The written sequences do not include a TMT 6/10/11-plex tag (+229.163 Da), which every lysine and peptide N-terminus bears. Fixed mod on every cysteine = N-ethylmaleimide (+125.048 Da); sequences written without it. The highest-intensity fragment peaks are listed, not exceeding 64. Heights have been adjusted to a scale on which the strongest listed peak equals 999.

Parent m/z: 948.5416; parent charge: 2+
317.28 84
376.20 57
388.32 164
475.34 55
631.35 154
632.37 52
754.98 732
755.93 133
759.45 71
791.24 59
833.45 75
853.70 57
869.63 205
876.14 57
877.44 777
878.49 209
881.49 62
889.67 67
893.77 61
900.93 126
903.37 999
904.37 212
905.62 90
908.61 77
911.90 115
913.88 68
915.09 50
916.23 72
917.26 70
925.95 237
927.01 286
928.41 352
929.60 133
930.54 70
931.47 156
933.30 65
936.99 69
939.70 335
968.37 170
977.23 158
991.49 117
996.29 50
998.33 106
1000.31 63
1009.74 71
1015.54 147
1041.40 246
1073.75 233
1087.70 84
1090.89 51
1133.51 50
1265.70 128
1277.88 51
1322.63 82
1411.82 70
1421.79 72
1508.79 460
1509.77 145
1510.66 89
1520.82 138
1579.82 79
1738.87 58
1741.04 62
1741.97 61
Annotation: b1 at 317.28; y1 at 376.20; b2 at 388.32; y2 at 475.34; y4 at 631.35; y4 M+1 at 632.37; y12++ at 754.98; b6 at 881.49; y7 at 928.41; y7 M+1 at 929.60; precursor-H2O++ at 939.70; b7 at 968.37; y8 at 1015.54; b10 at 1265.70; b11 at 1322.63; y11 at 1411.82; b12 at 1421.79; y12 at 1508.79; y12 M+1 at 1509.77; b13 at 1520.82; y13 at 1579.82
Top candidate: SAPPCASPTVGVVK, 99%
PTMs: only the fixed ones
Elemental formula: C79[13C]8H144N18[15N]2O24S
Calculated mass: 1895.0592 Da
Mass error: +5.0 ppm
Backbone bonds with an ion: 9 of 13
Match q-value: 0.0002
Protein's organism: Mus musculus
Measured neutral mass: 1895.069 Da
Order not shown by the fragments: P4-A6, P8-V10

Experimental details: Organism: Mus musculus. The digest was prepared with trypsin. Tandem mass spectra were obtained on LTQ Orbitrap Velos by means of CID fragmentation. MS2 resolution: low (0.5 m/z tolerance).